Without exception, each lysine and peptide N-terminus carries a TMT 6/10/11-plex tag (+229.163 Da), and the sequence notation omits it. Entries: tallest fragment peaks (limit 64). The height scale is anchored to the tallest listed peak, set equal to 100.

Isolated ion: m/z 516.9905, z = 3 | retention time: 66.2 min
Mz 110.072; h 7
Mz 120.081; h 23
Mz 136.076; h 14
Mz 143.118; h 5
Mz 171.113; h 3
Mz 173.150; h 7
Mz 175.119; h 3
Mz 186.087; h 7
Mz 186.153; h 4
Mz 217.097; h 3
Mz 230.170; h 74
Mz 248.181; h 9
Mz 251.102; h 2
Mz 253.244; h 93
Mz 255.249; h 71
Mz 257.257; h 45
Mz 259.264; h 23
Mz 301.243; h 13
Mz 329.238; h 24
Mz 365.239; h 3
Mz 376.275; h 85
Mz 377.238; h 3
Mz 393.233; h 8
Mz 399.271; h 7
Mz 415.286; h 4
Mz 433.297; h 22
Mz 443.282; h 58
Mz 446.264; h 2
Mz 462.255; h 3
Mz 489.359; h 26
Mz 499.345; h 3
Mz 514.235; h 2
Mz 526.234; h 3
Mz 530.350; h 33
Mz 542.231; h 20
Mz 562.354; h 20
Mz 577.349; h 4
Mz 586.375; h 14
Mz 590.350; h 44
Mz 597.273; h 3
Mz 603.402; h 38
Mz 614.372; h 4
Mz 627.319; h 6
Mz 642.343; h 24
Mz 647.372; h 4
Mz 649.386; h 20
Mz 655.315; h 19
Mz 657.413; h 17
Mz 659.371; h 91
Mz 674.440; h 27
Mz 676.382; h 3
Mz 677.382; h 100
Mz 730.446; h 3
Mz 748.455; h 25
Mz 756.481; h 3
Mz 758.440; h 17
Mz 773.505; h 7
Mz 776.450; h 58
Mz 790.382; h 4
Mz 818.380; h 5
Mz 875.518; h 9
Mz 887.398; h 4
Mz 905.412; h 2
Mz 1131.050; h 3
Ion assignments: immonium F 120.081, internal VA-CO 143.118, internal VA 171.113, internal AN 186.087, tag ion 230.170, a1 301.243, b1 329.238, y1 376.275, a2 415.286, b2 443.282, y2 489.359, a3 562.354, y3-NH3 586.375, b3 590.350, y3 603.402, a4 649.386, y4-NH3 657.413, b4-H2O 659.371, y4 674.440, b4 677.382, a5 748.455, y5-NH3 756.481, b5-H2O 758.440, y5 773.505, b5 776.450, b6 875.518
Possible peptides:
- VNFSVVANLK (almost certain)
Modified residues: only the fixed ones
Calculated mass: 1547.9441 Da
Precursor error: +3.6 ppm
Explained intensity: 63%
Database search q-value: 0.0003
Protein: 4-alpha-glucanotransferase (KIW84_052095, A0A9D5ABI3)
Position in protein: 170-179
Precursor neutral mass: 1547.950 Da

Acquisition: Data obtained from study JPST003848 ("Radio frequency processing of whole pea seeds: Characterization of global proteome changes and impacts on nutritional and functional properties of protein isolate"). The sample analysed here came from Lathyrus oleraceus subsp. oleraceus. Enzyme used for proteolysis: trypsin. Spectrometer: Q Exactive.